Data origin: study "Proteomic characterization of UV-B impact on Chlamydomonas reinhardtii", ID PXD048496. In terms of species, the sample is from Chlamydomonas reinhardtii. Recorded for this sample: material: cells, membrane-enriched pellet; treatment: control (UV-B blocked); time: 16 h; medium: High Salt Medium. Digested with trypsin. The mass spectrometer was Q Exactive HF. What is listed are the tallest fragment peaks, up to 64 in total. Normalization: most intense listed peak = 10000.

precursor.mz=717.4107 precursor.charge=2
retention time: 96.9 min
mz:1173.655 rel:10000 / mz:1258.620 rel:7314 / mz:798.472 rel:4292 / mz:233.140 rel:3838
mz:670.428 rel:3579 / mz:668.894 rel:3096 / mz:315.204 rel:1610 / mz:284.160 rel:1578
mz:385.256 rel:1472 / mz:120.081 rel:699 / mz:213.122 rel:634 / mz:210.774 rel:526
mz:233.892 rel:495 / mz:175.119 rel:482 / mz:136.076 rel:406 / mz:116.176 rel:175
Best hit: FIDFLQSVVPIR, probability 90%
Modifications: none; Error: -0.7 ppm; Share of listed intensity explained: 51%; Protein match: 60S ribosomal export protein NMD3 (CHLRE_15g640250v5, A0A2K3CWM0); Protein positions: 211-222; Observed mass: 1432.807 Da; Order not shown by the fragments: F1-I2, D3-L5, S7-V9, P10-I11
Peaks accounted for: {"1173.655": "y10", "798.472": "y7", "670.428": "y6", "385.256": "y3", "120.081": "imm F", "175.119": "y1"}